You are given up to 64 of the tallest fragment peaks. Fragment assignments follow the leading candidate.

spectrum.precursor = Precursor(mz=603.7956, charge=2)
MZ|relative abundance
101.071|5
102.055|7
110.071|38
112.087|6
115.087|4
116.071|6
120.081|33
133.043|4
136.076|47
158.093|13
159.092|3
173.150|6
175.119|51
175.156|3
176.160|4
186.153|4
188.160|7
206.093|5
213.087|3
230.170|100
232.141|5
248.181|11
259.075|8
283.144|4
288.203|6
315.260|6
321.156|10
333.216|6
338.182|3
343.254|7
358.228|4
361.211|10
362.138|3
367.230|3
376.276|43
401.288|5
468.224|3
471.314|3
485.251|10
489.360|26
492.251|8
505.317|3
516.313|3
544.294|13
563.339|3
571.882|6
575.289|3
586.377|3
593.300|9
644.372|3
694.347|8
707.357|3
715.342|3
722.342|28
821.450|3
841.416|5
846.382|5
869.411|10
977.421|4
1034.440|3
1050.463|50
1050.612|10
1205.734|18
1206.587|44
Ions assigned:
- whole tag, 230.170
- y1, 175.119
- immonium Y, 136.076
- precursor, 1206.587
- immonium F, 120.081
- b4, 722.342
- y1-NH3, 158.093
- b1, 361.211
- b5, 869.411
- y2-NH3, 321.156
- y3, 485.251
- b3, 593.300
- a4, 694.347
- b2, 492.251
- immonium E, 102.055
- a1, 333.216
- immonium R-NH3, 112.087
- y6, 846.382
- a5, 841.416
- y3-NH3, 468.224
- y2, 338.182
- internal-MTE, 362.138
- b3-H2O, 575.289
- y5, 715.342
Top hit: (+229.16)-MMTEFYR, probability 98%
Matched intensity: 55%
Backbone bonds with an ion: 6 of 6
Source protein: Protein mono-ADP-ribosyltransferase PARP4 (PARP4, Q9UKK3)
Position in protein: 320-326
Residues the ladder does not order: none

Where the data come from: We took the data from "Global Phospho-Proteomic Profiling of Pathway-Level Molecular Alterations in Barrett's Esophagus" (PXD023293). Biological source: Homo sapiens. Pilot study mapping proteome and phosphoproteome changes in Barrett's esophagus lesions versus paired adjacent normal squamous tissue and biopsies from non-Barrett's patients. Two cohorts of ten biopsies each (discovery, deeply fractionated; validation, shallow) were TMT-multiplexed, with phosphopeptide enrichment. Cleavage enzyme: trypsin. Instrument of acquisition: Q Exactive HF-X. These are deconvoluted peaks, so an ion of higher charge, the precursor included, can appear at its 1+ m/z.